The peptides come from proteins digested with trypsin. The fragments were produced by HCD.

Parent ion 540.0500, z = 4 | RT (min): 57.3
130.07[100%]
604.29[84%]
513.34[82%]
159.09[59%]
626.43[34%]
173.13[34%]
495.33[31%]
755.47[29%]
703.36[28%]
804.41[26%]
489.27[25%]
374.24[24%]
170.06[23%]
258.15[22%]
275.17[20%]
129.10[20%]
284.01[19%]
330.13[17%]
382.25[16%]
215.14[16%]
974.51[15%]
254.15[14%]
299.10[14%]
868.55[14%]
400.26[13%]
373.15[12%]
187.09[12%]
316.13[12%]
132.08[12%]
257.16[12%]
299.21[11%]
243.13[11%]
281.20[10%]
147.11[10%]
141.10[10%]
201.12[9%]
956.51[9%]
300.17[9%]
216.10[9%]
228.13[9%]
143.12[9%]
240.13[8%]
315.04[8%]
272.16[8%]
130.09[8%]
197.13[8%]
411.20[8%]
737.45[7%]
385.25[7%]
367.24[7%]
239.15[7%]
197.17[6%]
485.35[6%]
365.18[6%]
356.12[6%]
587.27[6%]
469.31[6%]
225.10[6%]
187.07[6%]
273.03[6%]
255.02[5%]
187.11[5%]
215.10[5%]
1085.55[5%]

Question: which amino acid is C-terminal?
K, that is, lysine.

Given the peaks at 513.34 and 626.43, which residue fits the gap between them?
The residue matching the gap of 113.09 is leucine or isoleucine (L/I), residue mass 113.08.

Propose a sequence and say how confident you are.
KGLTLIELWEGLTVDDVQK (confident)

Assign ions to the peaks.
y1 +K: 147.11
y2 +Q: 275.17
y3 +V: 374.24
y4 +D: 489.27
y5 +D: 604.29
y6 +V: 703.36
y7 +T: 804.41
y9 +GL: 974.51
b3 +KGL: 299.21
b4 +T: 400.26
b5 +L: 513.34
b6 +I: 626.43
b7 +E: 755.47
b8 +L: 868.55
y1-H2O: 129.10
y1-NH3: 130.09
y2-H2O: 257.16
y2-NH3: 258.15
y5-NH3: 587.27
y9-H2O: 956.51
y10-H2O: 1085.55
b3-H2O: 281.20
b3-H2O²⁺: 141.10
b4-H2O: 382.25
b5-H2O: 495.33
b7-H2O: 737.45
a5: 485.35
int TV-CO: 173.13
int EG: 187.07
int VD-CO: 187.11
int LT-H2O: 197.13
int TV: 201.12
int VD: 215.10
int LT: 215.14
int VQ: 228.13
int IE: 243.13
int GLT-H2O: 254.15
int GLT: 272.16
int LW: 300.17
int WE: 316.13
int VDD: 330.13
int WEG: 373.15
int GLTL: 385.25
imm. W: 159.09

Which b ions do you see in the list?
b3, b4, b5, b6, b7 and b8.

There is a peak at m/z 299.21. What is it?
The peak at m/z 299.21 is the ion b3, which here means the first 3 residues (KGL), charge 1+.

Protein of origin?
Succinyl-CoA:3-ketoacid coenzyme A transferase 1, mitochondrial (OXCT1, P55809), residues 482 to 500.

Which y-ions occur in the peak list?
y1, y2, y3, y4, y5, y6, y7 and y9.